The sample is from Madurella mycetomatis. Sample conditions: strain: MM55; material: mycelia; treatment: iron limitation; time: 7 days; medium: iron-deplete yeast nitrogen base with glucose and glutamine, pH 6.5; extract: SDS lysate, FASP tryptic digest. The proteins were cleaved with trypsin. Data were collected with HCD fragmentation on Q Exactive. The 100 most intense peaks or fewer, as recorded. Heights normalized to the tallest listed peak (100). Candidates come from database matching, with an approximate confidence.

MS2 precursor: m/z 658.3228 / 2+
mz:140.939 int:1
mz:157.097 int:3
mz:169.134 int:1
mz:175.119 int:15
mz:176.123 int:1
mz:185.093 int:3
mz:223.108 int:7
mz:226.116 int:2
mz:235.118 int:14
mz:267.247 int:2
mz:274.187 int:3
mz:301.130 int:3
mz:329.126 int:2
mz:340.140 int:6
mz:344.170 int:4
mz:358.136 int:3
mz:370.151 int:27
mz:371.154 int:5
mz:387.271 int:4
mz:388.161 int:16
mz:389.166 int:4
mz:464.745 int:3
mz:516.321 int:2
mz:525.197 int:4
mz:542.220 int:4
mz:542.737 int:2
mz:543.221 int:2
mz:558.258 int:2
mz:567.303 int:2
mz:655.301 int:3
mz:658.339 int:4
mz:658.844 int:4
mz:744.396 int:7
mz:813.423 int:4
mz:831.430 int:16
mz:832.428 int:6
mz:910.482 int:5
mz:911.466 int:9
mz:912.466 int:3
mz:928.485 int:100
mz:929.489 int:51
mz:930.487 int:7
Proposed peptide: SYHPSNNELVR
Confidence: confident
Mods: none | Elemental formula: C56H86N18O19 | Explained intensity: 89% | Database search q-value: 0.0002 | Protein: 40S ribosomal protein S8 (MMYC01_200759, A0A175WGV3) | Position in protein: 71-81 | Organism: Madurella mycetomatis | Precursor neutral mass: 1314.631 Da
Fragment matches:
- internal PS-CO, 157.097
- y1, 175.119
- y1 isotope, 176.123
- internal PS, 185.093
- a2, 223.108
- internal HP, 235.118
- y2, 274.187
- internal YH, 301.130
- internal NNE, 358.136
- b3-H2O, 370.151
- b3-H2O isotope, 371.154
- y3, 387.271
- b3, 388.161
- b3 isotope, 389.166
- y8++, 464.745
- internal PSNNE, 542.220
- internal PSNNE isotope, 543.221
- internal PSNNEL, 655.301
- y6, 744.396
- y7-H2O, 813.423
- y7, 831.430
- y7 isotope, 832.428
- y8-H2O, 910.482
- y8-NH3, 911.466
- y8-NH3 isotope, 912.466
- y8, 928.485
- y8 isotope, 929.489
- y8 2nd isotope, 930.487